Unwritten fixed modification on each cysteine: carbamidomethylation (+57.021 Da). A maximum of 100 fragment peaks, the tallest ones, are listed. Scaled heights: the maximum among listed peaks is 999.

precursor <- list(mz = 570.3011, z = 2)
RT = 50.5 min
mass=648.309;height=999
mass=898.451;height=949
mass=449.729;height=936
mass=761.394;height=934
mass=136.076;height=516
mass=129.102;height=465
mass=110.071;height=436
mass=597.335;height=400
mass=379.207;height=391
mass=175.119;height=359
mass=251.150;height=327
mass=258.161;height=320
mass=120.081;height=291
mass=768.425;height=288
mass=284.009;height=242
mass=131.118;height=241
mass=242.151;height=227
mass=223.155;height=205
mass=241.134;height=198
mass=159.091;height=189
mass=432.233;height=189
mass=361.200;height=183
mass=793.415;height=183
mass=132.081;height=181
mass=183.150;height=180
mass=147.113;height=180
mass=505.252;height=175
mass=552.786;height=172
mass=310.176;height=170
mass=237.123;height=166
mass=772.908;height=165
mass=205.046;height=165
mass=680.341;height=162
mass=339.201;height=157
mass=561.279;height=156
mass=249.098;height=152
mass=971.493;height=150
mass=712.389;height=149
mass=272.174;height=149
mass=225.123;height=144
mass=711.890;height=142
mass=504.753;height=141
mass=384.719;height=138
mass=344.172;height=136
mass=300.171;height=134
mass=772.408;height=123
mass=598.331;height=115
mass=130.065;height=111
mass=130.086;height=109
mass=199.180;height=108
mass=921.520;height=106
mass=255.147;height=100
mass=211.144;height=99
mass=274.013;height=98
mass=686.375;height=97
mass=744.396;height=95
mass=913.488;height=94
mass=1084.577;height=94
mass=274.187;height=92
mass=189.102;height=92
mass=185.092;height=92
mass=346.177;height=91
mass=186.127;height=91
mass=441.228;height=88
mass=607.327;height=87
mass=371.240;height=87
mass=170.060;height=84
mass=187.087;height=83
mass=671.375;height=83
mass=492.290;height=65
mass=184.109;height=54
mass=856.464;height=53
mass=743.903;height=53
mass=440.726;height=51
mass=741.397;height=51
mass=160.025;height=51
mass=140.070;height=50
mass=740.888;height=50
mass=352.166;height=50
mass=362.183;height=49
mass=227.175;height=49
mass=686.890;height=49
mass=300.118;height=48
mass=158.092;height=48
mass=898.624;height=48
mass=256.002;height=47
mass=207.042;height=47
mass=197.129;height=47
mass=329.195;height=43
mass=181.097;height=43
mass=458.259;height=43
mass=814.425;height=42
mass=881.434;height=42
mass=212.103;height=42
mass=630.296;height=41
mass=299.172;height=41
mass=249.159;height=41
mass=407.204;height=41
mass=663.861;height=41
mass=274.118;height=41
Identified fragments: 175.119: y1 +R | 361.200: y2 +W | 432.233: y3 +A | 561.279: y4 +E | 648.309: y5 +S | 761.394: y6 +L | 898.451: y7 +H | 449.729: y7^2 | 242.151: b2 +LQ | 379.207: b3 +H | 492.290: b4 +L | 158.092: y1-17 | 344.172: y2-17 | 630.296: y5-18 | 881.434: y7-17 | 440.726: y7-18^2 | 504.753: y8-18^2 | 505.252: y8-17^2 | 225.123: b2-17 | 362.183: b3-17 | 346.177: b6-17^2 | 223.155: int. HL-28 | 251.150: int. HL | 110.071: immonium H | 159.091: immonium W
Putative peptide: LQHLSEAWR (confidence 0.99)
Calculated mass: 1138.5883 Da; Organism: Homo sapiens; Observed mass: 1138.588 Da; Residues the ladder does not order: L1-Q2

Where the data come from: organism=Homo sapiens. Spectra were acquired by HCD fragmentation.